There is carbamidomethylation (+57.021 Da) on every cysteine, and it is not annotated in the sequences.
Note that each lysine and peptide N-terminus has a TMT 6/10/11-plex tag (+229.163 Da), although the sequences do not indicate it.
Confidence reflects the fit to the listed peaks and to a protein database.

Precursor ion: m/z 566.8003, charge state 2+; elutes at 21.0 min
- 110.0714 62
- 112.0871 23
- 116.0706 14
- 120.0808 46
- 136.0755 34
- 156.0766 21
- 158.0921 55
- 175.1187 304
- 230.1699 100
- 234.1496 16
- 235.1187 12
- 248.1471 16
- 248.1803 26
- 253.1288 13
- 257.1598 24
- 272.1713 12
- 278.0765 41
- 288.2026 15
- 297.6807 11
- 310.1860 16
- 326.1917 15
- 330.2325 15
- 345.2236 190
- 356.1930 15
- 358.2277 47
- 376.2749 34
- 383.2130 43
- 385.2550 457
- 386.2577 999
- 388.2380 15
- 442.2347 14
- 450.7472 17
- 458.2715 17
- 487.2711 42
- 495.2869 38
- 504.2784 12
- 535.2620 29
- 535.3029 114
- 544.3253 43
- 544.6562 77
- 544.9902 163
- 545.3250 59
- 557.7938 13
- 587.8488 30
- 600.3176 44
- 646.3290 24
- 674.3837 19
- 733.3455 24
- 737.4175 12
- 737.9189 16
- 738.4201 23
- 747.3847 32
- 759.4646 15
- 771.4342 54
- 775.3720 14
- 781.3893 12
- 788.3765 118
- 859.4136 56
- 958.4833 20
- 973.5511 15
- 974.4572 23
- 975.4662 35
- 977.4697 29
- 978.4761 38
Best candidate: QEWDAVR
ID confidence: 99%
Mods: only the fixed ones; Calculated monoisotopic mass: 1131.5876 Da; Precursor mass error: -1.3 ppm; Backbone bonds with an ion: 5 of 6; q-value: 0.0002; From protein: DNA-protecting protein DprA (dprA, A0A6P1ZF67); Organism: Oceanidesulfovibrio marinus; Residues whose order the peaks leave open: W3-D4
Peak identities:
- 110.0714 62 = ?
- 112.0871 23 = immonium R-NH3
- 116.0706 14 = ?
- 120.0808 46 = ?
- 136.0755 34 = ?
- 156.0766 21 = ?
- 158.0921 55 = y1-NH3+
- 175.1187 304 = y1+
- 230.1699 100 = whole tag
- 234.1496 16 = ?
- 235.1187 12 = ?
- 248.1471 16 = ?
- 248.1803 26 = ?
- 253.1288 13 = ?
- 257.1598 24 = y2-NH3+
- 272.1713 12 = ?
- 278.0765 41 = ?
- 288.2026 15 = ?
- 297.6807 11 = ?
- 310.1860 16 = ?
- 326.1917 15 = ?
- 330.2325 15 = a1+
- 345.2236 190 = y3+
- 356.1930 15 = ?
- 358.2277 47 = b1+
- 376.2749 34 = ?
- 383.2130 43 = ?
- 385.2550 457 = ?
- 386.2577 999 = ?
- 388.2380 15 = ?
- 442.2347 14 = ?
- 450.7472 17 = ?
- 458.2715 17 = ?
- 487.2711 42 = b2+
- 495.2869 38 = ?
- 504.2784 12 = ?
- 535.2620 29 = ?
- 535.3029 114 = ?
- 544.3253 43 = ?
- 544.6562 77 = ?
- 544.9902 163 = ?
- 545.3250 59 = ?
- 557.7938 13 = precursor-H2O++
- 587.8488 30 = ?
- 600.3176 44 = ?
- 646.3290 24 = y5+
- 674.3837 19 = ?
- 733.3455 24 = ?
- 737.4175 12 = ?
- 737.9189 16 = ?
- 738.4201 23 = ?
- 747.3847 32 = ?
- 759.4646 15 = ?
- 771.4342 54 = ?
- 775.3720 14 = y6+
- 781.3893 12 = ?
- 788.3765 118 = b4+
- 859.4136 56 = b5+
- 958.4833 20 = b6+
- 973.5511 15 = ?
- 974.4572 23 = ?
- 975.4662 35 = ?
- 977.4697 29 = ?
- 978.4761 38 = ?

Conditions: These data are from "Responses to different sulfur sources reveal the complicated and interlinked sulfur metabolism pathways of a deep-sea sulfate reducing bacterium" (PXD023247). This one is from Oceanidesulfovibrio marinus. Recorded for this sample: run type: fraction series; strain: CS1; material: cells. The proteins were cleaved with trypsin. Fragmentation: HCD; instrument: Q Exactive Plus.